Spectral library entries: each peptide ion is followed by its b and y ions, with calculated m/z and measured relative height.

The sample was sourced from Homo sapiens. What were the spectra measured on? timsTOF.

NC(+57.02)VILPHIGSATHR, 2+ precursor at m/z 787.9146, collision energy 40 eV
275.081;100 <b2>
312.178;54 <y2>
374.149;27 <b3>
484.263;43 <y4>
487.233;40 <b4>
600.317;38 <b5>
628.316;47 <y6>
741.400;25 <y7>
878.459;34 <y8>
975.512;98 <y9>
1004.535;27 <b9>
1088.596;39 <y10>
1201.680;27 <y11>

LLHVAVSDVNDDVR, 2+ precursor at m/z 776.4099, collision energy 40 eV
274.187;33 <y2>
364.234;100 <b3>
389.214;55 <y3>
463.303;46 <b4>
534.340;25 <b5>
633.408;30 <b6>
1089.517;27 <y10>
1278.632;11 <b12>

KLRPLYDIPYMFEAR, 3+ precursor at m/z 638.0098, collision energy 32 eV
246.156;34 <y2>
304.716;42 <b5++>
398.287;26 <b3>
443.761;46 <b7++>
457.215;100 <y7++>
500.303;50 <b8++>
522.267;36 <y4>
630.361;39 <b10++>
653.308;32 <y5>
695.881;21 <b11++>
771.488;26 <b6>
816.371;31 <y6>
886.515;33 <b7>
892.464;49 <y14++>
913.424;69 <y7>
999.599;4 <b8>
1026.508;22 <y8>

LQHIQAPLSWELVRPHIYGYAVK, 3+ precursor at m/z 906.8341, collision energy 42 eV
242.150;67 <b2>
379.209;56 <b3>
492.293;63 <b4>
537.303;7 <y5>
620.352;52 <b5>
691.389;40 <b6>
700.366;23 <y6>
836.470;69 <b14++>
909.489;48 <y15++>
1014.557;38 <y17++>
1050.075;28 <y18++>
1114.105;100 <y19++>
1170.647;88 <y20++>

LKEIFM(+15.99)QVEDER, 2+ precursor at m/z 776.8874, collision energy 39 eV
175.119;87 <y1>
242.186;44 <b2>
304.162;100 <y2>
371.229;52 <b3>
548.231;28 <y4>
778.417;36 <b6>
1182.546;33 <y9>
1249.613;26 <b10>
1311.589;14 <y10>
1378.656;27 <b11>
1439.683;6 <y11>

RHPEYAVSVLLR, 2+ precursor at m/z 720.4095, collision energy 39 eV
294.167;97 <b2>
520.263;100 <b4>
686.456;38 <y6>
754.363;78 <b6>
757.493;31 <y7>
920.556;10 <y8>
1039.532;66 <b9>
1049.599;43 <y9>
1146.652;50 <y10>
1152.616;76 <b10>
1283.711;98 <y11>